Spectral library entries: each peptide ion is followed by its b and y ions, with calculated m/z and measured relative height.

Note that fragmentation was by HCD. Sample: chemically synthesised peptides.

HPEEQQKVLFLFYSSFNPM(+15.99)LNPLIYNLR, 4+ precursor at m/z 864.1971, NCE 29
888.53(100) (y7+)
680.38(50) (y11++)
1048.02(44) (b17++)
1002.57(34) (y8+)
565.31(32) (y4+)
678.39(24) (y5+)
748.90(21) (b12++)
1115.66(20) (y9+)
675.36(18) (b11++)
444.77(18) (y7++)
235.12(13) (b2+)
1359.75(11) (y11+)
175.12(11) (y1+)
830.43(11) (b13++)
917.46(10) (b15++)
545.29(9) (b9++)
1089.57(8) (b9+)
991.00(8) (b16++)
618.82(8) (b10++)
488.75(7) (b8++)
791.48(6) (y6+)
731.37(6) (b18+++)
873.95(6) (b14++)
402.25(6) (y3+)
976.48(6) (b8+)
979.50(5) (y16++)
621.26(4) (b5+)
749.32(4) (b6+)
501.79(4) (y8++)
288.20(3) (y2+)

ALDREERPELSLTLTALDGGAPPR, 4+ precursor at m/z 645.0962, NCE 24
898.48(100) (b16++)
669.33(88) (y7+)
554.30(72) (y6+)
369.22(69) (y3+)
812.44(40) (b14++)
862.96(33) (b15++)
854.47(33) (y17++)
497.28(30) (y5+)
755.90(24) (b13++)
782.42(17) (y8+)
575.64(14) (b15+++)
955.02(11) (b17++)
440.26(11) (y4+)
705.37(10) (b12++)
185.12(10) (y3++)
391.71(8) (y8++)
599.32(7) (b16+++)
637.02(6) (b17+++)
300.16(6) (b3+)
713.37(6) (b20+++)
853.45(6) (y9+)
694.37(6) (b19+++)
1012.54(5) (b18++)
175.12(4) (y1+)
675.36(4) (b18+++)
1069.56(4) (b20++)
798.42(4) (y22+++)
504.27(3) (b13+++)
1105.08(3) (b21++)
272.17(3) (y2+)
477.75(2) (y10++)
954.50(2) (y10+)
277.66(2) (y6++)
335.17(2) (y7++)
605.31(2) (b10++)
648.83(2) (b11++)
427.23(2) (y9++)
708.04(2) (y20+++)
737.05(2) (b21+++)
185.13(1) (b2+)
541.96(1) (b14+++)
741.42(1) (y15++)
220.63(1) (y4++)

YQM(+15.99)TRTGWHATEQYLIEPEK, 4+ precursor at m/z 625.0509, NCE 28
625.32(100) (y10++)
803.86(59) (b13++)
615.33(41) (y5+)
373.21(39) (y3+)
885.39(30) (b14++)
728.42(27) (y6+)
739.83(17) (b12++)
502.25(13) (y4+)
891.48(11) (y7+)
536.24(10) (b13+++)
147.11(9) (y1+)
941.93(8) (b15++)
736.02(7) (y18+++)
675.31(6) (b11++)
778.71(4) (y19+++)
493.55(2) (b12+++)
292.13(2) (b2+)
589.26(2) (b9++)
1019.54(2) (y8+)
601.30(2) (y15+++)
308.17(2) (y5++)
364.71(1) (y6++)

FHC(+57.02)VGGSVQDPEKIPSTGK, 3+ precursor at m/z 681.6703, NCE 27
285.13(100) (b2+)
879.94(99) (y17++)
478.77(43) (y9++)
489.27(40) (y5+)
750.39(37) (y15++)
799.92(29) (y16++)
956.54(25) (y9+)
445.17(19) (b3+)
1087.46(16) (b10+)
544.23(15) (b4+)
544.23(15) (b10++)
147.11(11) (y1+)
1071.57(9) (y10+)
777.87(8) (b14++)
602.35(8) (y6+)
204.13(7) (y2+)
844.38(7) (b8+)

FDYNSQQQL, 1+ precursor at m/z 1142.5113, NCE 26
883.36(100) (b7+)
1011.42(70) (b8+)
755.30(65) (b6+)
388.22(37) (y3+)
627.24(36) (b5+)
540.21(28) (b4+)
603.31(23) (y5+)
516.28(20) (y4+)
880.42(18) (y7+)
717.35(13) (y6+)
260.16(12) (y2+)
426.17(11) (b3+)
263.10(8) (b2+)
132.10(1) (y1+)

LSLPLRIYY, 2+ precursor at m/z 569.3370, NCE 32
824.47(100) (y6+)
412.74(31) (y6++)
1024.58(13) (y8+)
201.12(13) (b2+)
937.55(12) (y7+)
727.41(8) (y5+)
182.08(6) (y1+)
469.28(4) (y7++)
793.53(4) (b7+)
614.33(4) (y4+)
345.14(4) (y2+)
680.45(3) (b6+)
956.59(3) (b8+)
340.73(1) (b6++)
314.21(1) (b3+)
411.26(1) (b4+)
397.27(1) (b7++)
458.23(1) (y3+)

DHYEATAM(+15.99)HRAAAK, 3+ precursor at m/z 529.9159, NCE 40
253.09(100) (b2+)
147.11(46) (y1+)
127.05(21) (b2++)
416.16(20) (b3+)
218.15(12) (y2+)
586.80(11) (y11++)
668.33(9) (y12++)
653.38(8) (y6+)

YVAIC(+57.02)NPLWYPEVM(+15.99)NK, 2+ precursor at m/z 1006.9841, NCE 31
733.35(100) (y6+)
334.18(70) (b3+)
896.42(56) (y7+)
263.14(42) (b2+)
1292.63(37) (y10+)
1082.50(20) (y8+)
408.19(18) (y3+)
507.26(13) (y4+)
1406.68(10) (y11+)
1566.71(9) (y12+)
447.26(8) (b4+)
261.16(7) (y2+)
646.82(5) (y10++)
1195.58(4) (y9+)
931.47(4) (b8+)
721.33(3) (b6+)
607.29(3) (b5+)

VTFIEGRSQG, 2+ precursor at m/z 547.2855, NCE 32
633.30(100) (y6+)
893.45(57) (y8+)
746.38(56) (y7+)
504.25(50) (y5+)
201.12(31) (b2+)
994.50(13) (y9+)
348.19(7) (b3+)
447.23(5) (y8++)
447.23(5) (y4+)
373.69(5) (y7++)
461.28(2) (b4+)
291.13(2) (y3+)
803.44(1) (b7+)
204.10(1) (y2+)
497.75(1) (y9++)
890.47(1) (b8+)
317.15(1) (y6++)
590.32(1) (b5+)

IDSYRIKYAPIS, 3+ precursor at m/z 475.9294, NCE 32
106.05(100) (y1+)
656.85(73) (y11++)
555.80(65) (b9++)
316.19(56) (y3+)
229.12(55) (b2+)
604.33(41) (b10++)
599.33(33) (y10++)
635.31(31) (b5+)
1110.59(24) (b9+)
748.40(15) (b6+)
876.49(12) (b7+)
520.28(11) (b8++)
1207.65(10) (b10+)
219.13(10) (y2+)
474.29(9) (y8++)
316.15(8) (b3+)

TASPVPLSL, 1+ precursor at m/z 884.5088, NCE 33
429.27(100) (y4+)
219.13(14) (y2+)
357.18(11) (b4+)
456.25(11) (b5+)
260.12(9) (b3+)
332.22(7) (y3+)
625.39(5) (y6+)
173.09(4) (b2+)
528.34(2) (y5+)
553.30(2) (b6+)
712.42(2) (y7+)
666.38(2) (b7+)
753.41(1) (b8+)
132.10(1) (y1+)

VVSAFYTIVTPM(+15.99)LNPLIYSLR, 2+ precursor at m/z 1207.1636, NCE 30
1332.73(100) (y11+)
1433.78(63) (y12+)
1532.85(51) (y13+)
538.30(44) (y4+)
861.52(34) (y7+)
504.28(21) (b5+)
375.24(17) (y3+)
975.56(16) (y8+)
357.21(13) (b4+)
175.12(12) (y1+)
199.14(12) (b2+)
768.39(11) (b7+)
667.34(10) (b6+)
881.48(10) (b8+)
1645.93(9) (y14+)
1746.98(9) (y15+)
286.18(8) (b3+)
666.87(7) (y11++)
1088.65(7) (y9+)
1081.59(4) (b10+)
288.20(3) (y2+)
980.55(3) (b9+)
717.39(2) (y12++)
1910.05(2) (y16+)
1235.68(2) (y10+)

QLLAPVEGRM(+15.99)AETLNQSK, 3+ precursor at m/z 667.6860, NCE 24
788.39(100) (y14++)
880.45(39) (y16++)
823.91(27) (y15++)
242.15(10) (b2+)
355.23(6) (b3+)
690.33(5) (y12++)
625.81(4) (y11++)
426.27(4) (b4+)
739.87(3) (y13++)
656.34(3) (b12++)
937.00(3) (y17++)